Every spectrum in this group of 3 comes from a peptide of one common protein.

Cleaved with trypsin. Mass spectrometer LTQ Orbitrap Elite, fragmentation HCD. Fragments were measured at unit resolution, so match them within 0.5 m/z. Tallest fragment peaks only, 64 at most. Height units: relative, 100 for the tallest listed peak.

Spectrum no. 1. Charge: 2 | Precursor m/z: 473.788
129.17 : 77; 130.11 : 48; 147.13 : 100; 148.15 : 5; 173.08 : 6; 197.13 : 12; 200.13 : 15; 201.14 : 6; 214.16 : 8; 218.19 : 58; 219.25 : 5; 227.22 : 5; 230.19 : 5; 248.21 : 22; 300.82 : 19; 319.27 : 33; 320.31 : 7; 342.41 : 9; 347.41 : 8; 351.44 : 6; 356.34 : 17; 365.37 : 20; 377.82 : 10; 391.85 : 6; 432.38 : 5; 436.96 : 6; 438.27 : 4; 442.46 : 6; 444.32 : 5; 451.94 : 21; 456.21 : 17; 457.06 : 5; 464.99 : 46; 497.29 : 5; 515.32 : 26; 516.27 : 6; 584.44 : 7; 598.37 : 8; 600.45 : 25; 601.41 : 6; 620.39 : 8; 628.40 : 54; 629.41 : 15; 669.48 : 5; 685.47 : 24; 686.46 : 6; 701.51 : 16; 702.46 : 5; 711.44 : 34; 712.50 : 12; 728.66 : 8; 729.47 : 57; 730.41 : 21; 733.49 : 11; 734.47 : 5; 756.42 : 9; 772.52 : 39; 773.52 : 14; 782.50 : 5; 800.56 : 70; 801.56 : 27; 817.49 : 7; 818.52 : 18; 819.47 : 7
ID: GRLSTITAK
Confidence in the match: very high
Assignments: 147.13: y1, 129.17: y1-H2O, 800.56: b8, 218.19: y2, 729.47: b7, 628.40: b6, 464.99: precursor-H2O 2+, 711.44: b7-H2O, 319.27: y3, 801.56: b8 isotope, 515.32: b5, 600.45: a6, 730.41: b7 isotope, 365.37: b7 2+, 701.51: a7, 200.13: y2-H2O, 629.41: b6 isotope, 712.50: b7-H2O isotope, 197.13: b2-NH3, 733.49: y7, 214.16: b2, 620.39: y6, 782.50: b8-H2O, 497.29: b5-H2O, 734.47: y7 isotope, 432.38: y4

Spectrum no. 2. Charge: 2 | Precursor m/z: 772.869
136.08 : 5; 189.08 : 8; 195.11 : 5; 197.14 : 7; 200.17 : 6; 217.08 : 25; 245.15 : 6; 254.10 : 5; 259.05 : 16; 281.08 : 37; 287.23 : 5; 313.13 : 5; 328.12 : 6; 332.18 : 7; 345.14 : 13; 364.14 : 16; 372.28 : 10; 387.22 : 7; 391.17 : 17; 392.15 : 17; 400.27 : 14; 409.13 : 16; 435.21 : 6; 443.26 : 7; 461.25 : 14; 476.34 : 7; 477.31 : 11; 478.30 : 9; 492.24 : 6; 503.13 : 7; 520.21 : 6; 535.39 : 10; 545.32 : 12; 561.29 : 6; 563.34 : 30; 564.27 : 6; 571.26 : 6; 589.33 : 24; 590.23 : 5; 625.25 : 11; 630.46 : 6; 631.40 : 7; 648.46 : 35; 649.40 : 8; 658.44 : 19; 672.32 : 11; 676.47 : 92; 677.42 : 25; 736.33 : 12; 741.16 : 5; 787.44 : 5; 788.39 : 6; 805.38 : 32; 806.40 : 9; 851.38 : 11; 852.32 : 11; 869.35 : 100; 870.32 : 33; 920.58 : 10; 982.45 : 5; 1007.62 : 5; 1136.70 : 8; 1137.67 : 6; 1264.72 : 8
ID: KASIYIPFSEQM[Oxidation]D
Confidence in the match: very high
Assignments: 869.35: y7, 676.47: b6, 281.08: y2, 648.46: a6, 870.32: y7 isotope, 563.34: b5, 677.42: b6 isotope, 658.44: b6-H2O, 391.17: y3-H2O, 409.13: y3, 259.05: a3, 400.27: b4, 545.32: b5-H2O, 852.32: y7-NH3, 851.38: y7-H2O, 625.25: y5, 535.39: a5, 920.58: b8, 372.28: a4, 1136.70: b10, 1264.72: b11, 387.22: b7 2+, 1137.67: b10 isotope, 520.21: y4-H2O, 200.17: b2, 564.27: b5 isotope, 287.23: b3, 982.45: y8, 1007.62: b9, 136.08: imm(Y)

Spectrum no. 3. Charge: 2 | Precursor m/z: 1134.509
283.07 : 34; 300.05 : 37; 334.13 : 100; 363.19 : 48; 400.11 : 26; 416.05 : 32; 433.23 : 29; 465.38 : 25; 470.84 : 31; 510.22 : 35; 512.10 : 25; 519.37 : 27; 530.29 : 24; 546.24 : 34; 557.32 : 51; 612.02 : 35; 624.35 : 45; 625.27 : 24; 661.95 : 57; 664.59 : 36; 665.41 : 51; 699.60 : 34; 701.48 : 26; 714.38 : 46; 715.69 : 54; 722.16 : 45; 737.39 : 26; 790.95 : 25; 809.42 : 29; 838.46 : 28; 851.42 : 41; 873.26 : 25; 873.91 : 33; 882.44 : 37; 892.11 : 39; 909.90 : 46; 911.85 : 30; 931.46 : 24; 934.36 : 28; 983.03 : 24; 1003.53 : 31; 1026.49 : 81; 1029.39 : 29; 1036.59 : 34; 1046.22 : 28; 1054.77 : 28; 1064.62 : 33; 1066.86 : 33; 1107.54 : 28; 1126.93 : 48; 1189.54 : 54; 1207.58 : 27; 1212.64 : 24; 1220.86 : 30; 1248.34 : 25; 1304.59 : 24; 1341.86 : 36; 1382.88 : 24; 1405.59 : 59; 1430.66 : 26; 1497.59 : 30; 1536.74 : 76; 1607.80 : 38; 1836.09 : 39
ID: DAFVNNAMDTYTSTLNFTDK
Confidence in the match: very high
Assignments: 334.13: b3, 1026.49: y9, 1536.74: y13, 1405.59: y12, 1189.54: y10, 363.19: y3, 714.38: b7-H2O, 624.35: y5, 1607.80: y14, 510.22: y4, 433.23: b4, 838.46: y7, 519.37: a5, 1430.66: b13, 737.39: y6, 625.27: y5 isotope, 530.29: b5-NH3

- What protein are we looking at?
  SLH domain-containing protein (Ccel_3398, B8I1Q1, Ruminiclostridium cellulolyticum).

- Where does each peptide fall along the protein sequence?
  DAFVNNAMDTYTSTLNFTDK (627-646), KASIYIPFSEQMD (671-683), GRLSTITAK (788-796).

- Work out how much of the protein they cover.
  4% of the sequence (42 out of 974 residues).